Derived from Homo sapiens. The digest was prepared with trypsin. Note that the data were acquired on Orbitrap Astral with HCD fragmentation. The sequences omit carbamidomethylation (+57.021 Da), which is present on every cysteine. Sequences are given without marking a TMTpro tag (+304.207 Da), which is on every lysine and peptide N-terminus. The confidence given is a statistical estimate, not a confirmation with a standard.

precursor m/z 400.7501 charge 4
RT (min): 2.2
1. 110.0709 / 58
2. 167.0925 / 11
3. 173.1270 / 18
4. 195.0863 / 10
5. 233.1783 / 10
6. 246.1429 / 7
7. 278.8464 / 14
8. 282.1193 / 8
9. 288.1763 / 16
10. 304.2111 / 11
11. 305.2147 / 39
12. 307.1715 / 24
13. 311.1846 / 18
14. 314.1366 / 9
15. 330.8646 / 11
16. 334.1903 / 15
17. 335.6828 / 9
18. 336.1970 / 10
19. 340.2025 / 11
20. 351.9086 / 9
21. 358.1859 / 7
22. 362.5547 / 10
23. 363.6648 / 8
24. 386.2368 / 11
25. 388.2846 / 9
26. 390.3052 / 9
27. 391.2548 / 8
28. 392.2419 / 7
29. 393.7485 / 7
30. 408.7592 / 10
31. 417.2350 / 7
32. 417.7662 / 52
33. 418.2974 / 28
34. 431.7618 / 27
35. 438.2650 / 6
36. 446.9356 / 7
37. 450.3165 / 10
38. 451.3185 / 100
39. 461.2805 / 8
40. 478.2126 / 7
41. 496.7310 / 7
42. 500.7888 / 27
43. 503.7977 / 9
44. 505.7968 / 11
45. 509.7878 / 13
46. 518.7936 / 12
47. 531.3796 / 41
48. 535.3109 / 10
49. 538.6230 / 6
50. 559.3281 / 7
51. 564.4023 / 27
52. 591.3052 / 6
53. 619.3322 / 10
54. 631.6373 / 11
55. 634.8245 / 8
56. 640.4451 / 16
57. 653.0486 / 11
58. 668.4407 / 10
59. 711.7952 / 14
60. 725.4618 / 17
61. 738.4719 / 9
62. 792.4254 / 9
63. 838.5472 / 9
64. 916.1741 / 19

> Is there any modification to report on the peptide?
No, none.

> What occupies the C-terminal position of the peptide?
The residue is lysine (K).

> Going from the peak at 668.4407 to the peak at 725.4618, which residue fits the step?
They sit 57.0211 apart, and that matches glycine (G) (residue mass 57.0215).

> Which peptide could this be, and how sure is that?
LLHGHSSLK
Confidence: 99%

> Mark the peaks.
110.0709,imm H
167.0925,int HG-CO
195.0863,int HG
282.1193,int GHS
288.1763,b5+++
305.2147,intact tag
390.3052,a1
418.2974,b1
431.7618,b5++
438.2650,y5++
451.3185,y1
509.7878,b7-H2O++
518.7936,b7++
531.3796,b2
535.3109,y7++
564.4023,y2
640.4451,a3
668.4407,b3
725.4618,b4
738.4719,y4

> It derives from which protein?
Leucine--tRNA ligase, mitochondrial (LARS2, Q15031), residues 320 to 328.

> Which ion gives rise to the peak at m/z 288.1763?
m/z 288.1763 = b5+++; the first 5 residues (LLHGH), charge 3+.

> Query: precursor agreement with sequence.
Using the theoretical m/z of 400.7511, one obtains an error of -2.5 ppm.

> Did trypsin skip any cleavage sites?
No missed cleavages.